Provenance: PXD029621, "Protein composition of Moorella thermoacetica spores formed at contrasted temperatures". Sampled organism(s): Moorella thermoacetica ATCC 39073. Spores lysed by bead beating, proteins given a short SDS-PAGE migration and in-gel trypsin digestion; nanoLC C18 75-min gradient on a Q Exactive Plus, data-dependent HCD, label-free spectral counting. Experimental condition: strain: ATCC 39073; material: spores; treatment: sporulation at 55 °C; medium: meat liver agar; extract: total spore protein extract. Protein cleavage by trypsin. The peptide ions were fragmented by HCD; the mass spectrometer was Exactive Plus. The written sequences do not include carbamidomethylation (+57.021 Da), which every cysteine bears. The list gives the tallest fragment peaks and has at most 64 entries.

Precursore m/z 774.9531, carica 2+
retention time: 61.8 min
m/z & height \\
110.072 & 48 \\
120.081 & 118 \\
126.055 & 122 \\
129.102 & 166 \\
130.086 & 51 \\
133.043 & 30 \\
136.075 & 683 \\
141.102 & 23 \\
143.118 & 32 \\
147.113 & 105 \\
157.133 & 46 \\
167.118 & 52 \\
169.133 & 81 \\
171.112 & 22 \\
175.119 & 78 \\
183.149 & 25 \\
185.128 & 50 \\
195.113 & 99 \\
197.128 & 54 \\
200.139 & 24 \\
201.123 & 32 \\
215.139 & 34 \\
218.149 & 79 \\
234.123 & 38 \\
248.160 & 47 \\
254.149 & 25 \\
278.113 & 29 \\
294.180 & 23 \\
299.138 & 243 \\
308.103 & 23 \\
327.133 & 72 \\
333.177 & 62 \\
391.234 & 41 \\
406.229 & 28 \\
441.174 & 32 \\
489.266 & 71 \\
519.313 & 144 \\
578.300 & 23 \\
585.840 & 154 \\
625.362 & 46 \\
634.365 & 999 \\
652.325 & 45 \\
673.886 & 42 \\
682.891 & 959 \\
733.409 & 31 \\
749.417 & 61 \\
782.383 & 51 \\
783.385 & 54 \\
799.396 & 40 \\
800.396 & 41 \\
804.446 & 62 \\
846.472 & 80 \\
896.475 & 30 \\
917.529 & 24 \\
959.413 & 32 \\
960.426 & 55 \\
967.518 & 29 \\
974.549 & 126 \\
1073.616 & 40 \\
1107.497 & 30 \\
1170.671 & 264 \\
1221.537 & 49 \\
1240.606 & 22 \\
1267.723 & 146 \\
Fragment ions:
| m/z | ion |
|---|---|
| 129.102 | y1-H2O |
| 130.086 | y1-NH3 |
| 143.118 | internal GL-CO |
| 147.113 | y1 |
| 157.133 | a2 |
| 167.118 | b2-H2O |
| 169.133 | internal PV-CO |
| 171.112 | internal GL |
| 185.128 | b2 |
| 195.113 | internal PP |
| 197.128 | internal PV |
| 248.160 | y2 |
| 254.149 | internal PVG |
| 294.180 | internal PPV |
| 391.234 | internal PPPV |
| 406.229 | y4 |
| 519.313 | y5 |
| 585.840 | y12 2+ |
| 625.362 | y13-H2O 2+ |
| 634.365 | y13 2+ |
| 673.886 | y14-H2O 2+ |
| 682.891 | y14 2+ |
| 733.409 | y7 |
| 804.446 | y8 |
| 917.529 | y9 |
| 974.549 | y10 |
| 1073.616 | y11 |
| 1170.671 | y12 |
| 1267.723 | y13 |
Call: LAPPPVGLAVDLGTTK, probability 99%
Share of listed intensity explained: 61%; Backbone bonds with an ion: 12 of 15; Neutral mass: 1547.892 Da; Order taken from the database: L1-A2, V10-D11, G13-T14
Probably co-isolated: YYNFCFYGVDAK [z=2] - y2 218.149, b2 327.133, y3 333.177, b3 441.174, y5 489.266, y6 652.325, y7 799.396